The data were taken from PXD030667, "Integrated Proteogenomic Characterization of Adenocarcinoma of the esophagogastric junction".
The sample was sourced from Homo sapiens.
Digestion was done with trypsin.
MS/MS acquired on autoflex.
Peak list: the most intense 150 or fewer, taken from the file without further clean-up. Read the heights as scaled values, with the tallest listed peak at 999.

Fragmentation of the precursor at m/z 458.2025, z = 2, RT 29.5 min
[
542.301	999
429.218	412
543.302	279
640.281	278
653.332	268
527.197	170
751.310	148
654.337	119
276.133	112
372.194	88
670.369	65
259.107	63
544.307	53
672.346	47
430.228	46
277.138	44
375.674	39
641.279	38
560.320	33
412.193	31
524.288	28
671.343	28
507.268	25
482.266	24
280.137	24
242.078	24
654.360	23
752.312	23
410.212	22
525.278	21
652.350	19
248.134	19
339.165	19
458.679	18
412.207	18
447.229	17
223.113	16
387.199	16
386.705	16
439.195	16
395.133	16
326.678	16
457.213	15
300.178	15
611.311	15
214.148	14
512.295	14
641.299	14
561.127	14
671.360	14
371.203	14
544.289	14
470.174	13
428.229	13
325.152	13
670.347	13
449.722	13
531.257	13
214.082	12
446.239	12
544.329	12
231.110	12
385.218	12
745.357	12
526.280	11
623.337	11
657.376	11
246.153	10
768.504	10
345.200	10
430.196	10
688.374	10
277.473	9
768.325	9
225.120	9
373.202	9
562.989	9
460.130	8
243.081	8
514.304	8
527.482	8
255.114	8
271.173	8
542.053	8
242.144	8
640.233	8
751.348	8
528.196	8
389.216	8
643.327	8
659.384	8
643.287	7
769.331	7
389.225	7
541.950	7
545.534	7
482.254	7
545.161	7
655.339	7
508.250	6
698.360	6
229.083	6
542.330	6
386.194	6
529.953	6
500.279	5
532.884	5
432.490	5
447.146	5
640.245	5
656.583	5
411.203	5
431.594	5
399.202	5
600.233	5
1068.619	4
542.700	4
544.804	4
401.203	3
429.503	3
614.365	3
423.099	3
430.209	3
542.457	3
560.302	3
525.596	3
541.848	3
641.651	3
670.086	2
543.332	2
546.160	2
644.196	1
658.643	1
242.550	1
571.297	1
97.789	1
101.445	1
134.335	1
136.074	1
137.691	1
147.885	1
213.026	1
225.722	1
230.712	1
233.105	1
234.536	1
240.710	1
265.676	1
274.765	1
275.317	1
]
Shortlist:
1. FQLGGS[Phospho]AR [almost certain, 99%]
Modifications: phosphorylation on S6
Precursor error: -11.7 ppm
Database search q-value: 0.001
Organism: Homo sapiens
Neutral mass: 914.390 Da
Residues the ladder does not order: F1-Q2, G5-S6, A7-R8
Ion assignments: 542.301 -> y6-H3PO4, 429.218 -> b4-NH3, 640.281 -> y6, 527.197 -> y5, 751.310 -> y7-NH3, 276.133 -> b2, 372.194 -> b3-NH3, 670.369 -> y7-H3PO4, 259.107 -> b2-NH3, 277.138 -> b2 iso1, 641.279 -> y6 iso1, 752.312 -> y7-NH3 iso1, 248.134 -> a2, 395.133 -> internal-LGGS[Phospho], 371.203 -> b3-H2O, 470.174 -> y4, 428.229 -> b4-H2O, 446.239 -> b4, 246.153 -> y2, 373.202 -> b3-NH3 iso1, 528.196 -> y5 iso1, 389.216 -> b3, 643.327 -> b7-H3PO4